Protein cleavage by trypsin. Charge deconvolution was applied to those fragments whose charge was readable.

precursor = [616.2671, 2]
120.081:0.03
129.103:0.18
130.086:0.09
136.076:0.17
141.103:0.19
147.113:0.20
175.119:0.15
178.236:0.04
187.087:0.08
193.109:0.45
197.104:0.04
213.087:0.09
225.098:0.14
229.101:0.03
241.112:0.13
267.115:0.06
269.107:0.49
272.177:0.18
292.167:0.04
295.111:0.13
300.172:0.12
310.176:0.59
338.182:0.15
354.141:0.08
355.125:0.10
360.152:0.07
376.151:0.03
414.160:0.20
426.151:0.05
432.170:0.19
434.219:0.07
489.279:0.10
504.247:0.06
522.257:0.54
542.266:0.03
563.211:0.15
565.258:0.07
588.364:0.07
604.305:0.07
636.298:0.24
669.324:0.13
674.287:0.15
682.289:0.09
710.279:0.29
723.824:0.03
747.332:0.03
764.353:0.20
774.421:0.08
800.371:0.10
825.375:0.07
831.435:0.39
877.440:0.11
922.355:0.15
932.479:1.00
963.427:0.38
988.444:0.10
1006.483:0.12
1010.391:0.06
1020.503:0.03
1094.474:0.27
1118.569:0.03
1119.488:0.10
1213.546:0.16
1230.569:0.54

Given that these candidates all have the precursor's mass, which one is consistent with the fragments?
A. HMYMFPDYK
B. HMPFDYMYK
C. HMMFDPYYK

Option A.

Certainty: 99%
Fragment annotation: 120.081 F immonium, 129.103 y1-H2O, 130.086 y1-NH3, 136.076 Y immonium, 147.113 y1, 241.112 a2, 269.107 b2, 292.167 y2-H2O, 310.176 y2, 376.151 internal PDY, 414.160 b3-H2O, 426.151 internal MYM, 432.170 b3, 504.247 y4-H2O, 522.257 y4, 563.211 b4, 669.324 y5, 682.289 a5, 710.279 b5, 800.371 y6, 922.355 b7, 963.427 y7, 1094.474 y8